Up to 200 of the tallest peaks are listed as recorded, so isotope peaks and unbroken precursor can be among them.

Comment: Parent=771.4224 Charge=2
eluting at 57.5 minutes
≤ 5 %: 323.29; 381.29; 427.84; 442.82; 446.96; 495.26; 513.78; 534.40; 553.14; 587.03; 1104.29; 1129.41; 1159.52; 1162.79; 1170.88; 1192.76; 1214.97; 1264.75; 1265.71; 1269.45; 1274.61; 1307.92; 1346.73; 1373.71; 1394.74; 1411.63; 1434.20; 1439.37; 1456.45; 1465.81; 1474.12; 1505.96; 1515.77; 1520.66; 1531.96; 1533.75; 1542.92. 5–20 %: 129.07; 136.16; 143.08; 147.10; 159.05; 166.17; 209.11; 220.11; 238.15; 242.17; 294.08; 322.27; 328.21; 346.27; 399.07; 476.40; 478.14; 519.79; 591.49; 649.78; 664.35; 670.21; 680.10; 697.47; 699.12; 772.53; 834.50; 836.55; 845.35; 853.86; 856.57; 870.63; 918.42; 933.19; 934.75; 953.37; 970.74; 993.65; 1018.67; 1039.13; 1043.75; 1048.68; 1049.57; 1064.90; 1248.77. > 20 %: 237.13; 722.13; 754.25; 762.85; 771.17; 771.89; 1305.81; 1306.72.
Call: VHGSIDVGLSVMSIK (99%)
Explained intensity: 32% | Cleavages seen: 9 of 14 | Protein match: Oxysterol-binding protein-related protein 6 (Osbpl6, Q8BXR9)
Peak labels:
y1-H2O	129.07
y1	147.10
a2	209.11
b2	237.13
y2-H2O	242.17
b3	294.08
b4	381.29
b5-H2O	476.40
y4	478.14
y6	664.35
y14^2	722.13
precursor-H2O^2	762.85
y8	834.50
y10	1048.68
y10 M+1	1049.57
y12	1248.77
y13	1305.81

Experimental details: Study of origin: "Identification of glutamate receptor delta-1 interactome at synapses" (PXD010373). Sample source (organism): Mus musculus. Sample conditions: strain: Swiss; material: brain synaptic membrane fraction; time: postnatal day 15; extract: immunoprecipitation, on-bead tryptic digest. Protease for the digest: trypsin. Fragmentation was carried out by HCD, with Orbitrap Fusion Lumos as the instrument. Fragment m/z values are accurate only to about 0.5.